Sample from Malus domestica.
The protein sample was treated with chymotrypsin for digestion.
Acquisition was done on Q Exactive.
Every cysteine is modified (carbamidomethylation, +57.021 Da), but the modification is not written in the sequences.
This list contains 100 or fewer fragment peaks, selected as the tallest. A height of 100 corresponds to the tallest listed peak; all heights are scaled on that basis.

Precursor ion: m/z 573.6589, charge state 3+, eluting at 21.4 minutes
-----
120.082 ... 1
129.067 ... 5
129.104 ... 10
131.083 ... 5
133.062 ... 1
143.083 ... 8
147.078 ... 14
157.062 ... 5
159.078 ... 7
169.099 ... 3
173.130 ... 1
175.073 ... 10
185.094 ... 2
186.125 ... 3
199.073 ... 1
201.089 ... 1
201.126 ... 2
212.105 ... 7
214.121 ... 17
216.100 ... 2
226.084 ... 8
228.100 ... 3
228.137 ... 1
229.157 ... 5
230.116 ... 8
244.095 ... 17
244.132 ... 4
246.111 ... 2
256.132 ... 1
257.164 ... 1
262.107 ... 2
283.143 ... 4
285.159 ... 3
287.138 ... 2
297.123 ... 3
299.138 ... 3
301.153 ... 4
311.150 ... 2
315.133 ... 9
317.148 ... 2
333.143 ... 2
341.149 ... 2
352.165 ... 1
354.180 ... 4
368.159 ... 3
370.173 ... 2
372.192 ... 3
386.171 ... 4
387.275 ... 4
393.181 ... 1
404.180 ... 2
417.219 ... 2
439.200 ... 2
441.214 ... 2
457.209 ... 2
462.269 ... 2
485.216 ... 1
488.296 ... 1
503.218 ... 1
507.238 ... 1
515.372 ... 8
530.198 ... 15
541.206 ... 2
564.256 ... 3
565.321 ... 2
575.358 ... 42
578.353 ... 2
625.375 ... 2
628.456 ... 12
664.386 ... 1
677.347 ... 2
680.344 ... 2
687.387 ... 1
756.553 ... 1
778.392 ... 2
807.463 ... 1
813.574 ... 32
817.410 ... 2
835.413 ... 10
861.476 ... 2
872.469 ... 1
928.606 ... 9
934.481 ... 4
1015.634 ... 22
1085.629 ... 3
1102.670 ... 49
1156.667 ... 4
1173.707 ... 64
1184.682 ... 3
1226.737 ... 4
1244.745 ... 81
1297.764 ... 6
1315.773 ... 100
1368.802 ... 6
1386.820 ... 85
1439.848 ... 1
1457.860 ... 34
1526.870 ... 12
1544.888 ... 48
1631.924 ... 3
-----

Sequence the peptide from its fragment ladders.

Taking the precursor at m/z 573.6589 with its charge of 3+, we get a neutral mass of 1717.955 Da.

y series, read from the C-terminus, starting from water plus a proton (19.018):
y ion 387.275: +368.257 = an unresolved gap
y ion 515.372: +128.097 = K
y ion 628.456: +113.084 = L/I
y ion 756.553: +128.097 = K
y ion 813.574: +57.021 = G
y ion 928.606: +115.032 = D
y ion 1015.634: +87.028 = S
y ion 1102.670: +87.036 = S
y ion 1173.707: +71.037 = A
y ion 1244.745: +71.038 = A
y ion 1315.773: +71.028 = A
y ion 1386.820: +71.047 = A
y ion 1457.860: +71.040 = A
y ion 1544.888: +87.028 = S
y ion 1631.924: +87.036 = S
From the last y ion up to MH+: 87.04 = S

The b ladder begins at 1.007 (a proton) and is read from the N-terminus:
b2 175.073: +174.066 = a gap consistent with S + S
b3 262.107: +87.034 = S
b4 333.143: +71.036 = A
b5 404.180: +71.037 = A

Result: SSSAAAAASSDGKLK<gap 368.257>, incomplete where a mass is shown. L stands for leucine or isoleucine, which have the same mass.

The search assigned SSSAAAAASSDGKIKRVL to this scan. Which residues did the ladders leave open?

368.257 Da is RVL, whose residues add up to 368.254.
Total: 1717.932 Da calculated, 1717.955 Da from the precursor.

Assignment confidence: 0.99
Annotation:
m/z 1315.773: y13
m/z 1386.820: y14
m/z 1244.745: y12
m/z 1173.707: y11
m/z 1102.670: y10
m/z 1544.888: y16
m/z 1457.860: y15
m/z 813.574: y7
m/z 1015.634: y9
m/z 214.121: AAA internal
m/z 244.095: b3-H2O
m/z 147.078: a2
m/z 628.456: y5
m/z 1526.870: y16-H2O
m/z 175.073: b2
m/z 928.606: y8
m/z 315.133: b4-H2O
m/z 230.116: SAA internal
m/z 515.372: y4
m/z 143.083: AA internal
m/z 159.078: SA internal
m/z 212.105: SAA-H2O internal
m/z 1297.764: y13-H2O
m/z 1368.802: y14-H2O
m/z 157.062: b2-H2O
m/z 131.083: SA-CO internal
m/z 301.153: DGK internal
m/z 387.275: y3
m/z 1226.737: y12-H2O
m/z 386.171: b5-H2O
m/z 228.100: SSA-H2O internal
m/z 186.125: GK internal
m/z 1631.924: y17
m/z 285.159: AAAA internal
m/z 262.107: b3
m/z 333.143: b4
m/z 578.353: y11-H2O++
m/z 246.111: SSA internal
m/z 317.148: SSAA internal
m/z 457.209: b6-H2O
m/z 404.180: b5
m/z 1439.848: y15-H2O
m/z 807.463: y17-H2O++
m/z 756.553: y6